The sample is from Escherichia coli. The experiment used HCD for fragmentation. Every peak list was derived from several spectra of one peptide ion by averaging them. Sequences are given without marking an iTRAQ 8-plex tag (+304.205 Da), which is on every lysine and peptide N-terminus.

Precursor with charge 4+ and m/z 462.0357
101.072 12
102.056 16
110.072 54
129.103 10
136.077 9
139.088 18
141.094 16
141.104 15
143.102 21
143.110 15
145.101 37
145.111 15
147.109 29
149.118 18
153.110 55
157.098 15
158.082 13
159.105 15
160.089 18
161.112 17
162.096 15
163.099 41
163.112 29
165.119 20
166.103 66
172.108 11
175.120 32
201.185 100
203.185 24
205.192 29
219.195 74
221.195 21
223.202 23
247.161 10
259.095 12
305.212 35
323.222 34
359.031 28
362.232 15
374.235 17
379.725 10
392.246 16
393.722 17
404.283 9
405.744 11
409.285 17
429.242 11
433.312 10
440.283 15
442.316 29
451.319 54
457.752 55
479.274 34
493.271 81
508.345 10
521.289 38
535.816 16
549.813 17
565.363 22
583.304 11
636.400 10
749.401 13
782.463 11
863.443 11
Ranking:
1. SEIDNVKK	probable
Calculated monoisotopic mass: 1844.1135 Da
Annotation:
101.072 12 unknown
102.056 16 E immonium
110.072 54 unknown
129.103 10 unknown
136.077 9 unknown
139.088 18 unknown
141.094 16 unknown
141.104 15 unknown
143.102 21 unknown
143.110 15 unknown
145.101 37 unknown
145.111 15 unknown
147.109 29 unknown
149.118 18 unknown
153.110 55 unknown
157.098 15 unknown
158.082 13 unknown
159.105 15 unknown
160.089 18 unknown
161.112 17 unknown
162.096 15 unknown
163.099 41 unknown
163.112 29 unknown
165.119 20 unknown
166.103 66 unknown
172.108 11 unknown
175.120 32 unknown
201.185 100 unknown
203.185 24 unknown
205.192 29 unknown
219.195 74 unknown
221.195 21 unknown
223.202 23 unknown
247.161 10 unknown
259.095 12 unknown
305.212 35 cleaved tag
323.222 34 unknown
359.031 28 unknown
362.232 15 unknown
374.235 17 unknown
379.725 10 unknown
392.246 16 b1
393.722 17 unknown
404.283 9 unknown
405.744 11 unknown
409.285 17 unknown
429.242 11 unknown
433.312 10 y1-H2O
440.283 15 unknown
442.316 29 y2²⁺
451.319 54 y1
457.752 55 unknown
479.274 34 unknown
493.271 81 unknown
508.345 10 unknown
521.289 38 b2
535.816 16 unknown
549.813 17 unknown
565.363 22 unknown
583.304 11 unknown
636.400 10 unknown
749.401 13 b4
782.463 11 unknown
863.443 11 b5